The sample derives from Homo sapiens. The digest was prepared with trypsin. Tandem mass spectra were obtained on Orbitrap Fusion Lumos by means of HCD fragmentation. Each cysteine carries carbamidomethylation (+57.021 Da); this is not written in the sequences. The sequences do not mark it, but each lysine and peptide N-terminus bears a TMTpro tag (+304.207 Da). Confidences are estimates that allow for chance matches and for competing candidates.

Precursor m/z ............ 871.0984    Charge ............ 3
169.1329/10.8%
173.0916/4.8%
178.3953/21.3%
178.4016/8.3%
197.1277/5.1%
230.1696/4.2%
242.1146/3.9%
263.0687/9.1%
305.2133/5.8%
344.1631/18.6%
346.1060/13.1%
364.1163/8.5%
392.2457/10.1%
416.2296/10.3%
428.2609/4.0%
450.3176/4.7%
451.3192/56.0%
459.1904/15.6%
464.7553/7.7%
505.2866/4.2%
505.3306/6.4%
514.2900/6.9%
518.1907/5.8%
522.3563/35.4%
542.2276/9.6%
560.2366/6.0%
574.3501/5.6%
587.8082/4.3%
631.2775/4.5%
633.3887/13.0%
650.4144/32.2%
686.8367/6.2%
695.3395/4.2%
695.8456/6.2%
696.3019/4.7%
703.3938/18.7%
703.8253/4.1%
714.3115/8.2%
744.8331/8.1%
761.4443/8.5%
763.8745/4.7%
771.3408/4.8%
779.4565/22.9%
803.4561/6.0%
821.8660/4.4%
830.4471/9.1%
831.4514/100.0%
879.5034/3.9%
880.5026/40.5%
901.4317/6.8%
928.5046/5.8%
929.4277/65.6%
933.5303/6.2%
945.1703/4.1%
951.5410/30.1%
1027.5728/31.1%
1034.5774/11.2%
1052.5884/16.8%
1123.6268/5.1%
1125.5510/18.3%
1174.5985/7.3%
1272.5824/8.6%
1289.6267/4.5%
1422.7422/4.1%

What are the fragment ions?
y1 +K = 451.3192, y2 +A = 522.3563, y3 +Q = 650.4144, y4 +E = 779.4565, y5 +T = 880.5026, y6 +A = 951.5410, y7 +T = 1052.5884, y8 +A = 1123.6268, b1 +S = 392.2457, b2 +L = 505.3306, b5 +S(ph)EQ = 929.4277, b7 +PV = 1125.5510, b8 +M(ox) = 1272.5824, y3-17 = 633.3887, y4-18 = 761.4443, y6-18 = 933.5303, y7-18 = 1034.5774, y11-64 = 1422.7422, b3-98 = 574.3501, b4-98 = 703.3938, b5-98 = 831.4514, b6-98 = 928.5046, b7-98 = 1027.5728, b8-98 = 1174.5985, b9-98 = 1289.6267, a5 = 901.4317, internal PV-28 = 169.1329, internal TA = 173.0916, internal PV = 197.1277, internal M(ox)D = 263.0687, internal PVM(ox) = 344.1631, internal M(ox)DT-18 = 346.1060, internal M(ox)DT = 364.1163, internal PVM(ox)D = 459.1904, internal PVM(ox)DT = 560.2366, internal PVM(ox)DTA = 631.2775, intact tag = 305.2133

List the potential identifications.
SLS(ph)EQPVM(ox)DTATATEQAK
Conf.: very high, 99%

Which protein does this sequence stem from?
Negative elongation factor E (NELFE, P18615), residues 49 to 66.